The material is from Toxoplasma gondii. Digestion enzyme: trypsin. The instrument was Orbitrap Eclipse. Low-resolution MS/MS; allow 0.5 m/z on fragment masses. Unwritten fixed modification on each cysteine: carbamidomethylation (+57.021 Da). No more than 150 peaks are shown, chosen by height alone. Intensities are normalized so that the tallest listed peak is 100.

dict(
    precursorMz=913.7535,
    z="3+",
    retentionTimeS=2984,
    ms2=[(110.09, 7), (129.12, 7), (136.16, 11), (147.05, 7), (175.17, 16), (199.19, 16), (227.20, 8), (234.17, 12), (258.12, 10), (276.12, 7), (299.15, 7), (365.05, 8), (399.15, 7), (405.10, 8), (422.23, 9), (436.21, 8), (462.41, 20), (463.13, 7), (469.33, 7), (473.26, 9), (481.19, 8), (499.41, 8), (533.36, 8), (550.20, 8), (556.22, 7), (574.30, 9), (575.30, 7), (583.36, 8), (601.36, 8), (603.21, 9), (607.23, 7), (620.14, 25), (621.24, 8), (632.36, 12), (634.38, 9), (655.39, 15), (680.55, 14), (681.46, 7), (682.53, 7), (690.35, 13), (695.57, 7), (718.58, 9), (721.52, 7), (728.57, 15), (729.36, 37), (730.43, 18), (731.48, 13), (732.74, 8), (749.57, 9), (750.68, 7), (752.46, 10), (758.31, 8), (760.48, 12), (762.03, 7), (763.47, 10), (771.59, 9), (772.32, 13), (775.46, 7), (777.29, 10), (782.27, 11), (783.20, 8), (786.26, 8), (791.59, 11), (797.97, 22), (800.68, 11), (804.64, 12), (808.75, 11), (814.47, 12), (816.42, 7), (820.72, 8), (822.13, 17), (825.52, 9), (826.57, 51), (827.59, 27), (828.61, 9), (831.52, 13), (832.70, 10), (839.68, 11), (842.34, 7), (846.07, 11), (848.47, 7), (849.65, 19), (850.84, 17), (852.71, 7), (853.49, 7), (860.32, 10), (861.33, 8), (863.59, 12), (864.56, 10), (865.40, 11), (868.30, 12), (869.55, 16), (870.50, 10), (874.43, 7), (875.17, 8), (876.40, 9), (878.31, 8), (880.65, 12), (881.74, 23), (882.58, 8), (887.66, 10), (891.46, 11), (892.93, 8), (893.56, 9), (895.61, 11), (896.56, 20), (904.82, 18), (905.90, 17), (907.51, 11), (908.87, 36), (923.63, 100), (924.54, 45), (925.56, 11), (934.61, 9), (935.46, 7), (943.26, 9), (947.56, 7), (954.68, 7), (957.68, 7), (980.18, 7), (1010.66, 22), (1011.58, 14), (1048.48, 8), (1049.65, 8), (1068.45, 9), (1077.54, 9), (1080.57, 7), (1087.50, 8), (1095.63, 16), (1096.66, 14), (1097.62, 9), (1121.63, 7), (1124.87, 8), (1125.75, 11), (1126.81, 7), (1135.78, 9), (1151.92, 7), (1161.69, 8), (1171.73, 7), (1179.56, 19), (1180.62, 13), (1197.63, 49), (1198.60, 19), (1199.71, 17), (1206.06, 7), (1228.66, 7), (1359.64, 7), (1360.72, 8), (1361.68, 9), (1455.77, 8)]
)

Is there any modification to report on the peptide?
Yes, specifically oxidation on M13.

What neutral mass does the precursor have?
Evaluating 3 × (m/z − 1.00728) gives 2738.239 Da.

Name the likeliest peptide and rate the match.
1. LLENLCHSETPCM[Oxidation]QSPPPPVSDSK 99%

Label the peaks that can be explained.
175.17 y3(2+); 227.20 b2; 234.17 y2; 462.41 y9(2+); 632.36 y6; 729.36 y7; 730.43 y7 isotope; 826.57 y8; 827.59 y8 isotope; 865.40 b14(2+); 880.65 b7; 908.87 b15(2+); 923.63 y9; 924.54 y9 isotope; 957.68 b16(2+); 1010.66 y10; 1011.58 y10 isotope; 1121.63 y11-17; 1135.78 y20(2+); 1197.63 b10; 1198.60 b10 isotope

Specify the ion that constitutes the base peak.
m/z 923.63 is identified as y9, representing the last 9 residues (PPPPVSDSK), charge 1+.

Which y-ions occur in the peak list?
y2, y3, y6, y7, y8, y9, y10 and y20.